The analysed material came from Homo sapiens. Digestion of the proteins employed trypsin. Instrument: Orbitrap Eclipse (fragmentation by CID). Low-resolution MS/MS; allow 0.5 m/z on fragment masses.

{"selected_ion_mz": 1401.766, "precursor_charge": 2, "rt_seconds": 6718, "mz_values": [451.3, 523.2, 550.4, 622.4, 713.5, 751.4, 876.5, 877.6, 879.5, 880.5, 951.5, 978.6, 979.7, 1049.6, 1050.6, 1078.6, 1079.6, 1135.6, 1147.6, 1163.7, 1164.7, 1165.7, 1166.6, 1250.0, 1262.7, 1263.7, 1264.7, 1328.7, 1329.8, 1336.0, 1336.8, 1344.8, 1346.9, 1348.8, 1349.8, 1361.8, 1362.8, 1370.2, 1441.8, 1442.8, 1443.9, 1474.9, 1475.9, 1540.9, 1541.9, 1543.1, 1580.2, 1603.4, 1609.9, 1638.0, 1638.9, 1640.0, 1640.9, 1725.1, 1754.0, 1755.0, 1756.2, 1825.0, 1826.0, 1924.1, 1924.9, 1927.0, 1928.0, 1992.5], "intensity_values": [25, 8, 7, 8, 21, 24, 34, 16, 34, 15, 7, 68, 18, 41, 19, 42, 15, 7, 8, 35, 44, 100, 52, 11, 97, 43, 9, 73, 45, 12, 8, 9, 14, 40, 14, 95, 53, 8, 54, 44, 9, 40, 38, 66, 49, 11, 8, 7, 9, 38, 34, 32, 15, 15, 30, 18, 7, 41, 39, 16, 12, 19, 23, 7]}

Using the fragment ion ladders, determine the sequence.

Precursor neutral mass is 2801.517 Da (m/z 1401.766, charge state 2+).

y ladder, starting at 19.018 for water plus a proton, read from the C-terminus:
y1 451.3: +432.3 = K(+304.21)
y2 550.4: +99.1 = V
y3 713.5: +163.1 = Y
y4 876.5: +163.0 = Y
y6 1078.6: +202.1 = a gap that may be A + M, or D + S, or T + T (this step gives no order)
y7 1165.7: +87.1 = S
y8 1328.7: +163.0 = Y
y9 1441.8: +113.1 = L/I
y10 1540.9: +99.1 = V
y11 1640.0: +99.1 = V
y12 1754.0: +114.0 = N
y13 1825.0: +71.0 = A
y14 1924.1: +99.1 = V
MH+ - last y ion: 878.4 = an unassigned stretch

b series, N-terminal residue first, counted from a proton (1.007):
b2 523.2: +522.2 = a gap that may be A + F, or A + M(+15.99), or M + S, after taking off the terminal +304.21 (this step gives no order)
b3 622.4: +99.2 = V
b4 751.4: +129.0 = E
b5 879.5: +128.1 = Q
b6 978.6: +99.1 = V
b7 1049.6: +71.0 = A
b8 1163.7: +114.1 = N
b9 1262.7: +99.0 = V
b10 1361.8: +99.1 = V
b11 1474.9: +113.1 = L/I
b12 1638.0: +163.1 = Y
b13 1725.1: +87.1 = S
b15 1927.0: +201.9 = a gap that may be A + M, or D + S, or T + T (this step gives no order)

Sequence with mass gaps: {522.2}VEQVANVVLYS{201.9}YYVK(tmtpro). Any L could be I.

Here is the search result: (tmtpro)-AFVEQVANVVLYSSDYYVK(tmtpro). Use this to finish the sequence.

(tmtpro)-AF weighs 522.313, for the gap of 522.2.
SD weighs 202.059, for the gap of 201.9.
The peptide's calculated mass is 2801.514 Da.

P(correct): 99%
Peaks accounted for:
y7 1165.7
b9 1262.7
b10 1361.8
y8 1328.7
b6 978.6
y10 1540.9
y9 1441.8
b10 M+1 1362.8
y7 M+1 1166.6
y10 M+1 1541.9
y8 M+1 1329.8
y9 M+1 1442.8
b9 M+1 1263.7
y6 1078.6
y13 1825.0
b7 1049.6
b11 1474.9
y13 M+1 1826.0
b12 1638.0
b11 M+1 1475.9
b8 1163.7
y4 876.5
b5 879.5
b12 M+1 1638.9
y11 1640.0
y12 1754.0
y1 451.3
b4 751.4
b15 M+1 1928.0
y3 713.5
b15 1927.0
b7 M+1 1050.6
y12 M+1 1755.0
b6 M+1 979.7
y14 1924.1
y4 M+1 877.6
y6 M+1 1079.6
b13 1725.1
b5 M+1 880.5
y11 M+1 1640.9
y14 M+1 1924.9
a12 1609.9
b10-NH3 1344.8
b2 523.2
y7-H2O 1147.6
b3 622.4
y2 550.4
a8 1135.6